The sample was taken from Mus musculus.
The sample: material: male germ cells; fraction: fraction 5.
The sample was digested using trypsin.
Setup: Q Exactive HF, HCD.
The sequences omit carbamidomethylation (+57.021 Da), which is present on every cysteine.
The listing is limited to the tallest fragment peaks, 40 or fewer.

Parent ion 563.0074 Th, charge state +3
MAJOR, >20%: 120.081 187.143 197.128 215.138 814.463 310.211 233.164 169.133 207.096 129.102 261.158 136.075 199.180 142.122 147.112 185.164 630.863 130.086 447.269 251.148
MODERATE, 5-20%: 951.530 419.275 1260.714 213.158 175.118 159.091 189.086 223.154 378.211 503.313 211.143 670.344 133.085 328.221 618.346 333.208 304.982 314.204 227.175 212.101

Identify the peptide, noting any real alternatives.
* ITLVPVLHPVDGLSVK	0.99

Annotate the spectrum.
147.11 y1, 333.21 y3, 503.31 y5, 618.35 y6, 814.46 y8, 951.53 y9, 1260.71 y12, 630.86 y12++, 215.14 b2, 328.22 b3, 129.10 y1-H2O, 130.09 y1-NH3, 197.13 b2-H2O, 310.21 b3-H2O, 187.14 a2, 185.16 int. LV-CO, 213.16 int. LV, 223.15 int. LH-CO, 251.15 int. LH, 314.20 int. TLV, 447.27 int. PVLH

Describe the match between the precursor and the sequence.
The calculated m/z equals 563.0099; accordingly, the error equals -4.5 ppm.

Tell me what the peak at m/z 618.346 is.
The ion at m/z 618.346 is y6, corresponding to the last 6 residues (DGLSVK), charge 1+.

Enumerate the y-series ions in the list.
y1, y3, y5, y6, y8, y9 and y12.

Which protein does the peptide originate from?
Cytochrome P450 26B1 (Cyp26b1, Q811W2), residues 474 to 489.